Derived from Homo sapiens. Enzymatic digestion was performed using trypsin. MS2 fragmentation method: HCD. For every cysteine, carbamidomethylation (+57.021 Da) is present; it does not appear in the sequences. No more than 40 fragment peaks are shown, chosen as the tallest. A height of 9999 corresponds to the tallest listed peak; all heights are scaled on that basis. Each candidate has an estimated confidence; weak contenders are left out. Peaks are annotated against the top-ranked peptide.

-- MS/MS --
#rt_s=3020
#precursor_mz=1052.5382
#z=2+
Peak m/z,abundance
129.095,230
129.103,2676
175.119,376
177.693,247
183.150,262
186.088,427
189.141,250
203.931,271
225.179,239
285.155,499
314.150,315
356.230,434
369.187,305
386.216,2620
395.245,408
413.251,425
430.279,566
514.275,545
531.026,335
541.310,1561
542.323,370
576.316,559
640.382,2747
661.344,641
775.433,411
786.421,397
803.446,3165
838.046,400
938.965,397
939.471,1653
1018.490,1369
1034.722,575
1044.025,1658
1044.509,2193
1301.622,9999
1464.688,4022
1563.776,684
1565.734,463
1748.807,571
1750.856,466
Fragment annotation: y10 = 1301.62, y11 = 1464.69, b8 = 803.45, b7 = 640.38, y3 = 386.22, precursor-17^2+ = 1044.03, b6 = 541.31, y8 = 1018.49, y5 = 661.34, y4 = 514.28, int. GQV = 285.16, b4 = 356.23, int. GQ = 186.09, b5 = 413.25, b5-18 = 395.25, y15^2+ = 938.97, b8-17 = 786.42, y1 = 175.12, y3-17 = 369.19
Top hit: GGLKGQVYPWGNWFQPNR
Assignment confidence: 99%
Other contenders: nothing close
Modified residues: none
Monoisotopic mass: 2103.0439 Da
Matched intensity: 70%
Backbone bonds with an ion: 11 of 17
Taxon: Homo sapiens
Observed mass: 2103.062 Da